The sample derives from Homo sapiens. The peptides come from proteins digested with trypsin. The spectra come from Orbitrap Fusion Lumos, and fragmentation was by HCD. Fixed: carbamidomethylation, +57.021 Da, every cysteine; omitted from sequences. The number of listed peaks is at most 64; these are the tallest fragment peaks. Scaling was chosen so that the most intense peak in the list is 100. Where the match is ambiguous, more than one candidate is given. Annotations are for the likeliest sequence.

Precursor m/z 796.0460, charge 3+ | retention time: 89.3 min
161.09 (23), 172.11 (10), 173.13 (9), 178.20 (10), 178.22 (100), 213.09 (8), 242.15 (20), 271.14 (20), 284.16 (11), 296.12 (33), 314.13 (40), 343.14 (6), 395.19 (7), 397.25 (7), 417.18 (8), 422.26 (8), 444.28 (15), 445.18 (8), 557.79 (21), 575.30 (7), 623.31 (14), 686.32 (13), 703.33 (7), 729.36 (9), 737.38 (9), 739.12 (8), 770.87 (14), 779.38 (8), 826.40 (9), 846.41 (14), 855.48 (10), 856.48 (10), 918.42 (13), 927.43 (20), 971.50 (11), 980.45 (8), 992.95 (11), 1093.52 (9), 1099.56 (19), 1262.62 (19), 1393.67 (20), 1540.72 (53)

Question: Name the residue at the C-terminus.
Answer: Residue: alanine (A).

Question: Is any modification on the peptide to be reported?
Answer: Reportable modification: yes; a diglycine remnant of ubiquitin on K5.

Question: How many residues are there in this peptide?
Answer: Length: 21 residues.

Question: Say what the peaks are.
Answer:
y2+	161.09
y8+	846.41
b3+	284.16
b4+	397.25
b8+	971.50
b10+	1099.56
b11+	1262.62
b12+	1393.67
b13+	1540.72
b13++	770.87
b16++	927.43
b17++	992.95
y3-H2O+	271.14
b11-NH3++	623.31
b16-H2O++	918.42
internal PDT-H2O	296.12
internal PDT	314.13
internal PDTM	445.18
internal PDTMLQ	686.32

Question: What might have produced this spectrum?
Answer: SPVLK(gg)CTAGAYMFPDTMLQAA (high)